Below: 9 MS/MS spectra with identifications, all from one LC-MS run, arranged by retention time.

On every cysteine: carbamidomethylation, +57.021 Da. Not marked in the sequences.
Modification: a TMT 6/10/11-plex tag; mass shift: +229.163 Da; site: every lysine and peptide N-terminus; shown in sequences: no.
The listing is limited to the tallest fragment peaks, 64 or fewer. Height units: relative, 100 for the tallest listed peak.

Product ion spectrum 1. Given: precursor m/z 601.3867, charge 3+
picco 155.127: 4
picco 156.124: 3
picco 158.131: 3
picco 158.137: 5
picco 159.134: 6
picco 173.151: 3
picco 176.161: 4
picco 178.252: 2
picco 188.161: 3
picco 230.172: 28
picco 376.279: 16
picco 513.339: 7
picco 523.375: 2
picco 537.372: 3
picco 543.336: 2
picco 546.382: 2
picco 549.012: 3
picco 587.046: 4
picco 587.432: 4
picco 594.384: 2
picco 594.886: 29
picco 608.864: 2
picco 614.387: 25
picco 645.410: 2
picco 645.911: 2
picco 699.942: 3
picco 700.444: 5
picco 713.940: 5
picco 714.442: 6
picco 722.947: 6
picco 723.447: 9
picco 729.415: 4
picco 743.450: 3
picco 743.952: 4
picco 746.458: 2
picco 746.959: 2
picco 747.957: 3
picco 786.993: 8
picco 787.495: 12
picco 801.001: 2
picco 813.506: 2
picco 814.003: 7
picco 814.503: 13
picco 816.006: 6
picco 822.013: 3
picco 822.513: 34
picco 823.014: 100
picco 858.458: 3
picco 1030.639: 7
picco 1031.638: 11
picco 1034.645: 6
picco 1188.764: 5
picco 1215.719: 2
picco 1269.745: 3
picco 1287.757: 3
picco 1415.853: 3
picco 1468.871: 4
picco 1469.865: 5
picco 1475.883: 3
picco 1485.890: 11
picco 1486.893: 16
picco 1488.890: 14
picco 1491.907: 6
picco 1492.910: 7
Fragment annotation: 230.172 = intact tag | 376.279 = y1 | 513.339 = y2 | 537.372 = b3++ | 587.432 = b1 | 594.886 = b4++ | 614.387 = y3 | 645.410 = b5++ | 645.911 = b5++ 13C | 713.940 = b6++ | 714.442 = b6++ 13C | 729.415 = y4 | 858.458 = y5 | 1188.764 = b4 | 1215.719 = y6
Top hit: KKEDTHK, probability 0.99
Chemical formula: C69[13C]16H144N16[15N]4O21
Mass error: +8.3 ppm
Intensity explained: 27%
Bonds covered: 6 of 6
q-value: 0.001
Taxon: Desulfitobacterium hafniense
Order not fixed by the main ion series: none

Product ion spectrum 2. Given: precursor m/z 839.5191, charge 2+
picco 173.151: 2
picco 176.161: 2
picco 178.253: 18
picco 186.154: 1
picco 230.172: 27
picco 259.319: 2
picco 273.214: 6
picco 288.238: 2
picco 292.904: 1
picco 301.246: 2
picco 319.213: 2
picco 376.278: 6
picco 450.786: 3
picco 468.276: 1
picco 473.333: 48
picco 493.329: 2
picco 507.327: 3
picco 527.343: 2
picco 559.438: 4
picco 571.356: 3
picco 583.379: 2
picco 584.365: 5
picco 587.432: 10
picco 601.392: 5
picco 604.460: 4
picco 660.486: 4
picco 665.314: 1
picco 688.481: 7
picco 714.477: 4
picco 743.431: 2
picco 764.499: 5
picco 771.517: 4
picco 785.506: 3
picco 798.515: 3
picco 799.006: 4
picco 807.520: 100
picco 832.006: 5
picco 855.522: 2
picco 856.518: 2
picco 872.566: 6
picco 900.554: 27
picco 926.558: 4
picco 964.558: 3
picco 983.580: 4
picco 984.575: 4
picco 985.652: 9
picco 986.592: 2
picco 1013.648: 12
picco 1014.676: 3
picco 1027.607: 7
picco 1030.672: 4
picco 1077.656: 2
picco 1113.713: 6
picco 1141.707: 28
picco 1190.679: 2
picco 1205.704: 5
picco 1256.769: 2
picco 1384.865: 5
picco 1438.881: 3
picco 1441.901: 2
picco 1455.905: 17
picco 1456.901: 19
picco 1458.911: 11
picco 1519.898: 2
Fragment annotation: 230.172 = intact tag | 376.278 = y1 | 473.333 = y2 | 559.438 = a1 | 583.379 = y3-H2O | 584.365 = y3-NH3 | 587.432 = b1 | 601.392 = y3 | 660.486 = a2 | 688.481 = b2 | 714.477 = y4 | 771.517 = b3-CH4SO | 807.520 = a3 | 926.558 = y6-CH4SO | 964.558 = b4 | 1013.648 = b5-CH4SO | 1027.607 = y7-CH4SO | 1077.656 = b5 | 1141.707 = b6-CH4SO | 1205.704 = b6
Top hit: KTM[+15.9949]EIQPK, probability 0.99
Chemical formula: C66[13C]12H135N14[15N]3O20S
Mass error: +7.9 ppm
Intensity explained: 58%
Bonds covered: 6 of 7
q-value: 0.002
Taxon: Desulfitobacterium hafniense
Order not fixed by the main ion series: M3-E4

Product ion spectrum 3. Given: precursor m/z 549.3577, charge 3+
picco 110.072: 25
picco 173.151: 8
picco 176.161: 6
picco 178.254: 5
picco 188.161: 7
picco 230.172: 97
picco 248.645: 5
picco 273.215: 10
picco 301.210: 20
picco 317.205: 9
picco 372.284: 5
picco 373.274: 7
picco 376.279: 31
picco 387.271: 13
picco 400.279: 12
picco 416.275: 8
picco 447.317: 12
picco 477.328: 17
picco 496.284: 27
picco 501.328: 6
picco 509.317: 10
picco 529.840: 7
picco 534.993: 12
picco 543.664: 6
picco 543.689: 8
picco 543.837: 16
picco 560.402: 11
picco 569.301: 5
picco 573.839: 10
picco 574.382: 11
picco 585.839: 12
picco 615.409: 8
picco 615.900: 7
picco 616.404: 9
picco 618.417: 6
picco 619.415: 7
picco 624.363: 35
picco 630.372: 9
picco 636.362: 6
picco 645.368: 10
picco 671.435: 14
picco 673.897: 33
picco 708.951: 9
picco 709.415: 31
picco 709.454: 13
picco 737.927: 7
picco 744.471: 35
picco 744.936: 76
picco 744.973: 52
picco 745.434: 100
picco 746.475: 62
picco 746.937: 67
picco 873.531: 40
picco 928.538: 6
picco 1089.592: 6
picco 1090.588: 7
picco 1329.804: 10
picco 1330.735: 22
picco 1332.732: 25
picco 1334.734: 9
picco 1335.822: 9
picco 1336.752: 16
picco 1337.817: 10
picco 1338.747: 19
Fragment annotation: 230.172 = intact tag | 317.205 = b1 | 376.279 = y1 | 387.271 = b3++ | 416.275 = b2 | 447.317 = y2 | 543.837 = b6++ | 560.402 = y3 | 615.900 = y7++ | 616.404 = y7++ 13C | 671.435 = y4-H2O | 873.531 = y6
Top hit: SVKPSELAK, probability 0.90
Chemical formula: C66[13C]12H135N14[15N]3O20
Mass error: +7.9 ppm
Intensity explained: 22%
Bonds covered: 6 of 8
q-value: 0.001
Taxon: Desulfitobacterium hafniense
Order not fixed by the main ion series: P4-E6

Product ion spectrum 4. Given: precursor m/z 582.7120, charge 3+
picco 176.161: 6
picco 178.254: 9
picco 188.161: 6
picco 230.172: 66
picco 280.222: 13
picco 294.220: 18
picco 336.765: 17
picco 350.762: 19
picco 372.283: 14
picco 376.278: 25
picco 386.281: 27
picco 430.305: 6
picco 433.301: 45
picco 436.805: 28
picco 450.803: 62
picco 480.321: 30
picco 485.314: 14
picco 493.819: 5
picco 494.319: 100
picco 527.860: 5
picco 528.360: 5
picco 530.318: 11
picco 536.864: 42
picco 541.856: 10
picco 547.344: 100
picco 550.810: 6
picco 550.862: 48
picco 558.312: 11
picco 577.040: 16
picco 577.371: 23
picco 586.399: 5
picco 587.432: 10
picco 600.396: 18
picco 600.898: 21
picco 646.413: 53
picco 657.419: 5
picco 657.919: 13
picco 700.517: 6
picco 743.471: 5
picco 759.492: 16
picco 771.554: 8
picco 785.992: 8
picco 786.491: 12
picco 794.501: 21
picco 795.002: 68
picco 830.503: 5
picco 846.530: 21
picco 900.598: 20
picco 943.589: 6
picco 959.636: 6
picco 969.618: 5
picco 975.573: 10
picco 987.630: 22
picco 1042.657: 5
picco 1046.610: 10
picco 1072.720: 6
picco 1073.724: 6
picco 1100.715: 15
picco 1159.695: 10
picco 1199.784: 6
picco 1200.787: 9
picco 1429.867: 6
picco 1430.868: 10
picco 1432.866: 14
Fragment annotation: 230.172 = intact tag | 294.220 = b1++ | 350.762 = b2++ | 376.278 = y1 | 386.281 = b3++ | 433.301 = y2 | 450.803 = b4++ | 485.314 = b5-H2O++ | 494.319 = b5++ | 530.318 = y3-NH3 | 541.856 = b6-H2O++ | 547.344 = y3 | 550.862 = b6++ | 577.040 = precursor-NH3+++ | 577.371 = precursor-NH3+++ 13C | 587.432 = b1 | 600.396 = b7++ | 600.898 = b7++ 13C | 646.413 = y4 | 657.419 = b8++ | 700.517 = b2 | 759.492 = y5 | 771.554 = b3 | 846.530 = y6 | 900.598 = b4 | 959.636 = a5 | 969.618 = b5-H2O | 975.573 = y7 | 987.630 = b5 | 1046.610 = y8 | 1072.720 = a6 | 1073.724 = a6 13C | 1100.715 = b6 | 1159.695 = y9 | 1199.784 = b7
Top hit: KLAESLVNGK, probability 0.99
Chemical formula: C70[13C]12H143N16[15N]3O21
Mass error: +7.0 ppm
Intensity explained: 69%
Bonds covered: 9 of 9
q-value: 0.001
Taxon: Desulfitobacterium hafniense
Order not fixed by the main ion series: none

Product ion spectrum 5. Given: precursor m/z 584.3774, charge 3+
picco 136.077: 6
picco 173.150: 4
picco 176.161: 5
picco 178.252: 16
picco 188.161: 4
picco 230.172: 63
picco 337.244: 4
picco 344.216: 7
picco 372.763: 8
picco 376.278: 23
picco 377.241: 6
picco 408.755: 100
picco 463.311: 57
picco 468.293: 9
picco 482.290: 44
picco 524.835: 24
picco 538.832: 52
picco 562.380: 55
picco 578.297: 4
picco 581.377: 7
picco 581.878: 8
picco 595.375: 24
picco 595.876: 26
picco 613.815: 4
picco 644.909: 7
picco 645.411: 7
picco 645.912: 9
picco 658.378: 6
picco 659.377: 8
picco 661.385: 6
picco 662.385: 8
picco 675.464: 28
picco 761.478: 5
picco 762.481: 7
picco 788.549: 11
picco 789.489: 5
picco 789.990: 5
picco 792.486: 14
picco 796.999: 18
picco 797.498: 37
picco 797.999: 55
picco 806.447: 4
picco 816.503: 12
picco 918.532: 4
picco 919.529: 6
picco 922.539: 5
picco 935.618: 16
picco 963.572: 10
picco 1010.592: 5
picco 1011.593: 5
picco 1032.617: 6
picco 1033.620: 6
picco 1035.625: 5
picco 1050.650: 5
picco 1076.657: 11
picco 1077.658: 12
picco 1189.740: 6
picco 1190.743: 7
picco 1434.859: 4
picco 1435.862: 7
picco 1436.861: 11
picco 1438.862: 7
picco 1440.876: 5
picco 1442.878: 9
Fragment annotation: 230.172 = intact tag | 344.216 = b1 | 376.278 = y1 | 408.755 = b3++ | 463.311 = y2 | 482.290 = b4++ | 538.832 = b5++ | 562.380 = y3 | 595.375 = b6++ | 595.876 = b6++ 13C | 644.909 = b7++ | 645.411 = b7++ 13C | 645.912 = b7++ 13C2 | 675.464 = y4 | 788.549 = y5 | 816.503 = b3 | 935.618 = y6 | 963.572 = b4 | 1033.620 = y7-NH3 | 1050.650 = y7 | 1076.657 = b5 | 1077.658 = b5 13C | 1189.740 = b6 | 1190.743 = b6 13C
Top hit: NKDFLIVSK, probability 0.99
Chemical formula: C73[13C]12H142N15[15N]3O20
Mass error: +8.1 ppm
Intensity explained: 62%
Bonds covered: 8 of 8
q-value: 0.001
Taxon: Desulfitobacterium hafniense
Order not fixed by the main ion series: none

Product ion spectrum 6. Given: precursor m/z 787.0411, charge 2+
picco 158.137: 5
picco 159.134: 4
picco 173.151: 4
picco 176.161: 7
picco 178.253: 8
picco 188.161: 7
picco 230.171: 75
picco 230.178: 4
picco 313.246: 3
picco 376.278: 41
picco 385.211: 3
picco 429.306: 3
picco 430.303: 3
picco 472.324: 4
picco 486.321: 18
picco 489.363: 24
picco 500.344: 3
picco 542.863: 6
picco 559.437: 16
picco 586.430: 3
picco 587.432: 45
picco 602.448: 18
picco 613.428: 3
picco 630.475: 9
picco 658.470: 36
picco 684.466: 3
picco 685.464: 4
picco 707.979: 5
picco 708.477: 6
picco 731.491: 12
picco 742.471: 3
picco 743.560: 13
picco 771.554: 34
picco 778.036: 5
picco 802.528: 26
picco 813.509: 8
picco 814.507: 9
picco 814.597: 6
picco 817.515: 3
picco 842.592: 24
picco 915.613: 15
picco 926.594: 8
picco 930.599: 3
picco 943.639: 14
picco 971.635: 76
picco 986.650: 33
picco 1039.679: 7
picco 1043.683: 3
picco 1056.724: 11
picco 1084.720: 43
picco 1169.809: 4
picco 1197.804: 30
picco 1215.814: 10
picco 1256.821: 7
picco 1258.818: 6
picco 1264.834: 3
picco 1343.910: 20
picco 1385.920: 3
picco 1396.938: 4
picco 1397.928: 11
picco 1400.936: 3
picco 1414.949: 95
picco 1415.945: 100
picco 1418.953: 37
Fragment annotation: 230.171 = intact tag | 376.278 = y1 | 385.211 = internal AIAE | 486.321 = b5++ | 489.363 = y2 | 542.863 = b6++ | 559.437 = a1 | 587.432 = b1 | 602.448 = y3 | 630.475 = a2 | 658.470 = b2 | 731.491 = y4 | 743.560 = a3 | 771.554 = b3 | 778.036 = precursor-H2O++ | 802.528 = y5 | 814.597 = a4 | 842.592 = b4 | 915.613 = y6 | 943.639 = a5 | 971.635 = b5 | 986.650 = y7 | 1056.724 = a6 | 1084.720 = b6 | 1169.809 = a7 | 1197.804 = b7
Top hit: KAIAEILK, probability 0.99
Chemical formula: C65[13C]12H136N13[15N]3O17
Mass error: +5.9 ppm
Intensity explained: 60%
Bonds covered: 7 of 7
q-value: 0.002
Taxon: Desulfitobacterium hafniense
Order not fixed by the main ion series: none

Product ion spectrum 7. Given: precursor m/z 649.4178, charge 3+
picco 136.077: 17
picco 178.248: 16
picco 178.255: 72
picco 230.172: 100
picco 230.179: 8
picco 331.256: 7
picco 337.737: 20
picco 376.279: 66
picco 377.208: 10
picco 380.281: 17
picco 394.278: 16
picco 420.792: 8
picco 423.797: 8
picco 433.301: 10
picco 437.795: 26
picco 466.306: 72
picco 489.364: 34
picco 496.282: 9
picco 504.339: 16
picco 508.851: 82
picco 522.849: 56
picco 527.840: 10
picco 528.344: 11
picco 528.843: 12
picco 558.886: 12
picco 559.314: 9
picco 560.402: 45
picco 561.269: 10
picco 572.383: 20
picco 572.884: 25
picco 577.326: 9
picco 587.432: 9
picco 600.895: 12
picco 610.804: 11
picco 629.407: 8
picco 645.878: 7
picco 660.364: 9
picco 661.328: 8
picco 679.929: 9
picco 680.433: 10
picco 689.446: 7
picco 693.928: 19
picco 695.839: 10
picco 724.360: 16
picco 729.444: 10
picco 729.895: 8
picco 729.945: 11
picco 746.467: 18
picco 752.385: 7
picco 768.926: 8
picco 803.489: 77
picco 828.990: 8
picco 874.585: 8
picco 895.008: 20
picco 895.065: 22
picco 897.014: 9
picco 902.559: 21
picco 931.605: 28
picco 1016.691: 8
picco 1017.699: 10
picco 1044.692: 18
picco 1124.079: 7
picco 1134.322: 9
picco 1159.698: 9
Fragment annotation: 230.172 = intact tag | 337.737 = b2++ | 376.279 = y1 | 394.278 = b3++ | 437.795 = b4++ | 466.306 = b5++ | 489.364 = y2 | 522.849 = b6++ | 560.402 = y3 | 572.383 = b7++ | 572.884 = b7++ 13C | 587.432 = b1 | 600.895 = b8++ | 629.407 = b9++ | 689.446 = y4 | 693.928 = b10++ | 729.444 = b11++ | 729.945 = b11++ 13C | 746.467 = y5 | 803.489 = y6 | 874.585 = b4 | 902.559 = y7 | 931.605 = b5 | 1016.691 = a6 | 1017.699 = a6 13C | 1044.692 = b6 | 1159.698 = y10
Top hit: KSLSGLVGGEALK, probability 0.99
Chemical formula: C79[13C]12H159N18[15N]3O24
Mass error: +6.9 ppm
Intensity explained: 59%
Bonds covered: 12 of 12
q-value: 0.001
Taxon: Desulfitobacterium hafniense
Order not fixed by the main ion series: none

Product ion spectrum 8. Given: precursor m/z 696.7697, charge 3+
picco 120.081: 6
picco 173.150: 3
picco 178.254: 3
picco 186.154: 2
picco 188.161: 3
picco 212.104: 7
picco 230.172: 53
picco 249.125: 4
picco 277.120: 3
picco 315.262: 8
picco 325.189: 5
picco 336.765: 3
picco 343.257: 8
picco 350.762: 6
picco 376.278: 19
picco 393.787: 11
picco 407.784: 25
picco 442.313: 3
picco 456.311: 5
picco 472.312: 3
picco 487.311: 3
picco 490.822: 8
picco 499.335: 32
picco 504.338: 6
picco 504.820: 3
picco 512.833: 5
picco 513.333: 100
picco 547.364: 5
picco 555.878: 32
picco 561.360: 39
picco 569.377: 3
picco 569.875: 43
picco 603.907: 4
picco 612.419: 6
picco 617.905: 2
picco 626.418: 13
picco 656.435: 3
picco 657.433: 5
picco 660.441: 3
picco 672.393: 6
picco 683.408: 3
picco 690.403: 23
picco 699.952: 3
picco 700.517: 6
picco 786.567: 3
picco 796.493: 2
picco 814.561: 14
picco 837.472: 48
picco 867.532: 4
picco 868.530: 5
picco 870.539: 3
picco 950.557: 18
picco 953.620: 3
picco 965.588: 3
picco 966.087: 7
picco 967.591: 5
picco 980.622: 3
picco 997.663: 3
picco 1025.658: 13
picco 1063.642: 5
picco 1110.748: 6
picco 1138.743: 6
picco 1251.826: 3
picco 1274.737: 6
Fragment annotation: 120.081 = immonium F | 212.104 = internal NP | 230.172 = intact tag | 249.125 = internal FE-CO | 277.120 = internal FE | 315.262 = a1 | 325.189 = internal PNL | 343.257 = b1 | 350.762 = b2++ | 376.278 = y1 | 407.784 = b3++ | 456.311 = b4++ | 472.312 = internal KN | 487.311 = y2-NH3 | 504.338 = y2 | 504.820 = b5-NH3++ | 513.333 = b5++ | 561.360 = y3 | 569.875 = b6++ | 617.905 = b7-NH3++ | 626.418 = b7++ | 672.393 = y4-H2O | 683.408 = internal KNPN | 690.403 = y4 | 699.952 = b8++ | 700.517 = b2 | 786.567 = a3 | 814.561 = b3 | 837.472 = y5 | 950.557 = y6 | 997.663 = a5 | 1025.658 = b5 | 1063.642 = y7 | 1110.748 = a6 | 1138.743 = b6 | 1251.826 = b7 | 1274.737 = y9
Top hit: IKNPNLIFEGQK, probability 0.99
Chemical formula: C88[13C]12H165N20[15N]3O24
Mass error: +7.7 ppm
Intensity explained: 76%
Bonds covered: 11 of 11
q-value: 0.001
Taxon: Desulfitobacterium hafniense
Order not fixed by the main ion series: none

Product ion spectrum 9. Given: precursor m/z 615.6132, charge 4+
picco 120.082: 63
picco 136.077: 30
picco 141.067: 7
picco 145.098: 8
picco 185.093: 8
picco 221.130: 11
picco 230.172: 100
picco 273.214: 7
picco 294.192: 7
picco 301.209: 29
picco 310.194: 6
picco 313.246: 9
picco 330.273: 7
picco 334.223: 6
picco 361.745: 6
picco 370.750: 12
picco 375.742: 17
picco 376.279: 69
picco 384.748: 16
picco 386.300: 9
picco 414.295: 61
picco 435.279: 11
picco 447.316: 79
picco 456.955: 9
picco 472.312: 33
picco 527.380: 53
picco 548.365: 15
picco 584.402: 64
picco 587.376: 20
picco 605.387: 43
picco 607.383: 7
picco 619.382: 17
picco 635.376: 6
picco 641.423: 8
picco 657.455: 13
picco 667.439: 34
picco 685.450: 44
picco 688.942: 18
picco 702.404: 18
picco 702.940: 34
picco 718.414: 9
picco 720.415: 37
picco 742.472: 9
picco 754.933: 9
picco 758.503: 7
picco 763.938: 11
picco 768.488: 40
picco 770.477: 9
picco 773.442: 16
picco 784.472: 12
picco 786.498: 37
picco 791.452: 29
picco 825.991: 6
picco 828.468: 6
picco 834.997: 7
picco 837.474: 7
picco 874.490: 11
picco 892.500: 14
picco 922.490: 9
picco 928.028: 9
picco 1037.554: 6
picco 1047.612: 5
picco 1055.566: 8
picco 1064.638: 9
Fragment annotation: 120.082 = immonium F | 136.077 = immonium Y | 230.172 = intact tag | 273.214 = a1 | 294.192 = y4-H2O++ | 301.209 = b1 | 376.279 = y1 | 386.300 = a2 | 414.295 = b2 | 447.316 = y2 | 472.312 = internal NK | 527.380 = b3 | 548.365 = y3 | 584.402 = b4 | 587.376 = y4-H2O | 605.387 = y4 | 619.382 = internal FNK | 635.376 = internal NKY | 657.455 = a5 | 667.439 = b5-H2O | 685.450 = b5 | 702.404 = y5-H2O | 702.940 = b9++ | 720.415 = y5 | 754.933 = y10-H2O++ | 758.503 = a6 | 763.938 = y10++ | 768.488 = b6-H2O | 773.442 = y6-H2O | 784.472 = b10++ | 786.498 = b6 | 791.452 = y6 | 825.991 = b11-H2O++ | 828.468 = y11-H2O++ | 834.997 = b11++ | 837.474 = y11++ | 874.490 = y7-H2O | 892.500 = y7 | 928.028 = b13++ | 1037.554 = y8-H2O | 1047.612 = b8 | 1055.566 = y8
Top hit: ALLGTTFNKYTADGTAK, probability 0.99
Chemical formula: C103[13C]12H186N23[15N]3O32
Mass error: +8.0 ppm
Intensity explained: 84%
Bonds covered: 16 of 16
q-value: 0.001
Taxon: Desulfitobacterium hafniense
Order not fixed by the main ion series: none

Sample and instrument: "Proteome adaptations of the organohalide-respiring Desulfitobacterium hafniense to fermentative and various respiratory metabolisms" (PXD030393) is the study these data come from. Source organism: Desulfitobacterium hafniense DCB-2. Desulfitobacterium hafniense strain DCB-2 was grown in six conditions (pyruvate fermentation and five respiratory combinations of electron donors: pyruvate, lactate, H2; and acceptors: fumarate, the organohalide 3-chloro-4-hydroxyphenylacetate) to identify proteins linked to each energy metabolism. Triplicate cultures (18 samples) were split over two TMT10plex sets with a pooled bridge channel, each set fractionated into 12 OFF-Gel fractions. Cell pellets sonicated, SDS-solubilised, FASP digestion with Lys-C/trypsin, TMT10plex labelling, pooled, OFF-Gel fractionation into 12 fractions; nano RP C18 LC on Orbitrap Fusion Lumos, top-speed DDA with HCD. Recorded for this sample: strain: DCB-2; material: cells; extract: OFF-Gel peptide fraction; fraction: 11. Proteins were proteolysed with trypsin. Data were collected with HCD fragmentation on Orbitrap Fusion Lumos.